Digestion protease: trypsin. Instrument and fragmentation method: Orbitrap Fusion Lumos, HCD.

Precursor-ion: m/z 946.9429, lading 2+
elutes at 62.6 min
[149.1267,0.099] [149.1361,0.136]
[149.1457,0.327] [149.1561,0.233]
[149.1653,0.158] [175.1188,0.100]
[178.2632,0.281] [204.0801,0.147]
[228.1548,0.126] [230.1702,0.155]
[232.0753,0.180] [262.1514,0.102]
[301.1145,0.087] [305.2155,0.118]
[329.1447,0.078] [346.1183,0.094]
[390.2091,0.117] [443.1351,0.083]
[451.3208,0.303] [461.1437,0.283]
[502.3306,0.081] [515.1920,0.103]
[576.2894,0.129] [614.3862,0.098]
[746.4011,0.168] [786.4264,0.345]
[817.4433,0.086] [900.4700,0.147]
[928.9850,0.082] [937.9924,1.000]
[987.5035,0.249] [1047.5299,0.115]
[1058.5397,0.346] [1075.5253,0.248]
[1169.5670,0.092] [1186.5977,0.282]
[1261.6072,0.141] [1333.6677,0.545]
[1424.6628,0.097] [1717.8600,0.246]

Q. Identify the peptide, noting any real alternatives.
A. C[Carbamidomethyl]ANDVFQASNPLWQSR
Conf.: 99%

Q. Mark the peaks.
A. 175.1188 [y1] | 204.0801 [a2] | 232.0753 [b2] | 262.1514 [y2] | 301.1145 [AND internal] | 329.1447 [NDV internal] | 346.1183 [b3] | 390.2091 [y3] | 443.1351 [b4-H2O] | 461.1437 [b4] | 576.2894 [y4] | 786.4264 [y6] | 900.4700 [y7] | 987.5035 [y8] | 1058.5397 [y9] | 1169.5670 [y10-NH3] | 1186.5977 [y10] | 1333.6677 [y11]